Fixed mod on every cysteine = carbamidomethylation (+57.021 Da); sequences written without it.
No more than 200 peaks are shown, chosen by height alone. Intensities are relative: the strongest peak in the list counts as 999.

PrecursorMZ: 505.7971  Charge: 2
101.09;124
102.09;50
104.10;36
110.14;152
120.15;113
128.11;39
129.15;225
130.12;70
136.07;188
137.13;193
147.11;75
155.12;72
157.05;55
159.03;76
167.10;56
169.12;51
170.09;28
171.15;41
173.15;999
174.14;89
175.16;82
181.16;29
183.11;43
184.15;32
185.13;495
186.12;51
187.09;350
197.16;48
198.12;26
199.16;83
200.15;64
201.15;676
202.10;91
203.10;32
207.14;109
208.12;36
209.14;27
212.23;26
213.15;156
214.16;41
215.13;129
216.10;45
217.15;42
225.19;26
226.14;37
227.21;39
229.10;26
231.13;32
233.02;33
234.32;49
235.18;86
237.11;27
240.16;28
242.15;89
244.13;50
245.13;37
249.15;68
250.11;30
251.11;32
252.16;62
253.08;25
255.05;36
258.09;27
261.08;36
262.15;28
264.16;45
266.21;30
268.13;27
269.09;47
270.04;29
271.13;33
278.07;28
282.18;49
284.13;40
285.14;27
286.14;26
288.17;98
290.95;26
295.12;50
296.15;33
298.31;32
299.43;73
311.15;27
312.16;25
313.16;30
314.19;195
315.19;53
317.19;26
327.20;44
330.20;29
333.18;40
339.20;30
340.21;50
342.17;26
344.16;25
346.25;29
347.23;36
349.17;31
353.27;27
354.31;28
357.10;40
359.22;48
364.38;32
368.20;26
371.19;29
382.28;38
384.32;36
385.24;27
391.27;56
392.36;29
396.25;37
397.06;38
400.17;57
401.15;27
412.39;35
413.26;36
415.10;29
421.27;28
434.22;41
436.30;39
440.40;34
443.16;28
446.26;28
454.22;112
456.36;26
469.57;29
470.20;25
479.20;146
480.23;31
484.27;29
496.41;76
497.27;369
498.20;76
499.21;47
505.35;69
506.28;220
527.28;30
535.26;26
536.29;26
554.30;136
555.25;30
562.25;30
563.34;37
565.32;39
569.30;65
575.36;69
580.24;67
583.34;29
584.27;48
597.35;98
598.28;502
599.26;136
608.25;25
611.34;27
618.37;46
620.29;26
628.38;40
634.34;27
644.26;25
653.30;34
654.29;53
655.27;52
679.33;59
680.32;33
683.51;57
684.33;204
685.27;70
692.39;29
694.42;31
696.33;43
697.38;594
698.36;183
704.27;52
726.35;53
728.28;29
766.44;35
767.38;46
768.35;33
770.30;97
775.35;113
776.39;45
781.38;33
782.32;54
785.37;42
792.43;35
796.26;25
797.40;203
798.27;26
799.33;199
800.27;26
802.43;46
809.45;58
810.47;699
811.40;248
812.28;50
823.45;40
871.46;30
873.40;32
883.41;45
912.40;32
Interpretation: TVIVTPSQR(+10) (confidence 99%)
PTMs: a heavy SILAC label on R9
Monoisotopic mass: 1009.5796 Da
Precursor error: +0.1 ppm
Species: Homo sapiens
Observed mass: 1009.580 Da
Order not shown by the fragments: T1-V2
Peak annotations: 185.13 y1 | 313.16 y2 | 400.17 y3 | 497.27 y4 | 598.28 y5 | 697.38 y6 | 810.47 y7 | 201.15 b2 | 314.19 b3 | 413.26 b4 | 611.34 b6 | 183.11 b2-H2O | 173.15 a2 | 498.20 y4+i | 599.26 y5+i | 811.40 y7+i

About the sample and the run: Sample origin: Homo sapiens. These spectra were measured on Orbitrap Fusion. Expect fragment mass errors of up to 0.5 m/z.